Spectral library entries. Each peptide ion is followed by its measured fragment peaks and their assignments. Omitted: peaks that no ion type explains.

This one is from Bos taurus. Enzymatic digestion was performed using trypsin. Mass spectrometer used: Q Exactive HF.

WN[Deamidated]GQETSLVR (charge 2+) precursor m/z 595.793
84.045 8 immonium E-H2O
86.097 33 immonium L/I
101.071 15 immonium Q
159.091 100 immonium W
175.118 28 y1
186.087 11 internal GQ
201.121 5 internal SL
274.119 6 a2
274.187 23 y2
285.087 52 b2-NH3
302.112 23 b2
341.124 9 b3-H2O
342.108 13 b3-NH3
359.132 12 b3
387.270 13 y3
470.163 13 b4-NH3
474.302 25 y4
575.349 52 y5
587.280 10 precursor-NH3 2+
686.375 7 y6-H2O
704.393 55 y6
832.452 16 y7
872.448 7 y8-NH3
889.469 77 y8
987.478 6 y9-NH3
1004.496 43 y9
ID confidence: almost certain, 99%

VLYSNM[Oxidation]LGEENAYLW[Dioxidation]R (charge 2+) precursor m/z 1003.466
175.120 16 y1
185.165 25 a2
213.159 32 b2
393.186 19 y2
740.370 20 y5
854.408 19 y6
983.447 31 y7
1112.501 23 y8
1169.518 100 y9
1282.609 42 y10
1429.642 22 y11
ID confidence: highly likely, 90%